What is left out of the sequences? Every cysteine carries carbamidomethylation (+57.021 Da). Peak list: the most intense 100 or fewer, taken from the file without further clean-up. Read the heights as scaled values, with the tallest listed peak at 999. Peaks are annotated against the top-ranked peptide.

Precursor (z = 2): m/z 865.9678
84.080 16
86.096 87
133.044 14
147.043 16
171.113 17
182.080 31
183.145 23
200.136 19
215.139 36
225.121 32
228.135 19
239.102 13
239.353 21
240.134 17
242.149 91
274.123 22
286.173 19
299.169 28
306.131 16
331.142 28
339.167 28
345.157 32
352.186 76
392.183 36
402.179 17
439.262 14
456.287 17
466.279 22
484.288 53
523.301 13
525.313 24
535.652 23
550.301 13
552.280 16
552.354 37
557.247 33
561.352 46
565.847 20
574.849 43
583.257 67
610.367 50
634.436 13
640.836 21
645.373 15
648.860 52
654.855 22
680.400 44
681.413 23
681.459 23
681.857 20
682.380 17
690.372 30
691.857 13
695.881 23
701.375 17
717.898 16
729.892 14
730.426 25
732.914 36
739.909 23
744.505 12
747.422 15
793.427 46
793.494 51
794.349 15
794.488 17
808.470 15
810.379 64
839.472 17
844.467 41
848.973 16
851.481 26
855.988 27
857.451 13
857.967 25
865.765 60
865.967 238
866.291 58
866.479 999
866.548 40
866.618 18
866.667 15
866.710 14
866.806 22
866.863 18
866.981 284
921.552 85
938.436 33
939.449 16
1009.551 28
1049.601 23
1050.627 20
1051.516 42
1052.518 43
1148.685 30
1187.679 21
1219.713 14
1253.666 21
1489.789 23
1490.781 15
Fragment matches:
182.080	y1 +Y
239.102	y2 +G
352.186	y3 +L
583.257	y5 +AC
810.379	y7 +QV
938.436	y8 +Q
1051.516	y9 +L
1489.789	y13
242.149	b2 +IQ
484.288	b4 +KN
680.400	b6 +PV
793.494	b7 +L
921.552	b8 +Q
1049.601	b9 +Q
525.313	b9²⁺
1148.685	b10 +V
574.849	b10²⁺
1219.713	b11 +A
610.367	b11²⁺
690.372	b12²⁺ +C
225.121	b2-NH3
466.279	b4-H2O
565.847	b10-H2O²⁺
681.857	b12-NH3²⁺
857.451	parent-NH3²⁺
865.967	parent²⁺
171.113	int(VA)
228.135	int(QV)
274.123	int(CL)
299.169	int(QVA)
331.142	int(VAC)
345.157	int(ACL)
402.179	int(ACLG)
439.262	int(KNPV)
84.080	immonium K-NH3
86.096	immonium L/I
1052.518	y9 isotope
1490.781	y13 isotope
Rank 1: IQKNPVLQQVACLGY
How sure: 99%
Calculated monoisotopic mass: 1729.9185 Da
Precursor mass error: +1.5 ppm
Bond coverage: 11 of 14
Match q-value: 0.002
Measured neutral mass: 1729.921 Da
Peptide ends: one end was not made by the enzyme
Order not fixed by the main ion series: I1-Q2, K3-N4, P5-V6

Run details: Protease: trypsin. These are CID spectra.